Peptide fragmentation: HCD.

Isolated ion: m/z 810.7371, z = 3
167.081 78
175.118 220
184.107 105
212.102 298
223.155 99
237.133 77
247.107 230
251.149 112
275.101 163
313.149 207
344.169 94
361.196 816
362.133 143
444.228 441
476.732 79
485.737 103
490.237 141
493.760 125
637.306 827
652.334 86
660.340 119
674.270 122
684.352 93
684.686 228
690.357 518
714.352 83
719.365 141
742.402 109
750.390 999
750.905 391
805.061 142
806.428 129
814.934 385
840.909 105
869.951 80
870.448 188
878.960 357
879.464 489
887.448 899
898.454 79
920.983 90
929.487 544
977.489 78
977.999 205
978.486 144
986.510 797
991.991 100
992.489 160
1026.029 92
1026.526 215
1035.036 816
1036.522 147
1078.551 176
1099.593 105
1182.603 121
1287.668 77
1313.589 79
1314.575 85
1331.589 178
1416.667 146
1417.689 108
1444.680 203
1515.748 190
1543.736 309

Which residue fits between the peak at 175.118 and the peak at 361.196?
The separation is 186.078, consistent with tryptophan (W) at residue mass 186.079.

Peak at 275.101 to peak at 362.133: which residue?
Spacing 87.032 -> serine (S), residue mass 87.032.

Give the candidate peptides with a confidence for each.
(pyro)-QYSPNTQQGRTSIVHLFEWR
Posterior probability: 0.99

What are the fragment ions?
175.118 y(1), 184.107 int PN-CO, 212.102 int PN, 223.155 int HL-CO, 237.133 int VH, 247.107 a(2), 251.149 int HL, 275.101 b(2), 313.149 int PNT, 344.169 y(2)-NH3, 361.196 y(2), 362.133 b(3), 444.228 y(6)(2+), 490.237 y(3), 493.760 y(7)(2+), 637.306 y(4), 674.270 b(6), 690.357 y(17)(3+), 719.365 y(18)(3+), 742.402 y(12)-NH3(2+), 750.390 y(5), 750.905 y(12)(2+), 805.061 parent-NH3(3+), 806.428 y(13)-NH3(2+), 814.934 y(13)(2+), 840.909 b(15)(2+), 869.951 y(14)-H2O(2+), 870.448 y(14)-NH3(2+), 878.960 y(14)(2+), 879.464 y(14)(2+) M+1, 887.448 y(6), 920.983 y(15)-NH3(2+), 929.487 y(15)(2+), 977.489 y(16)-H2O(2+), 977.999 y(16)-NH3(2+), 986.510 y(7), 1026.029 y(17)-H2O(2+), 1026.526 y(17)-NH3(2+), 1035.036 y(17)(2+), 1078.551 y(18)(2+), 1099.593 y(8), 1287.668 y(10), 1313.589 b(12)-H2O, 1314.575 b(12)-NH3, 1331.589 b(12), 1444.680 b(13), 1515.748 a(14), 1543.736 b(14)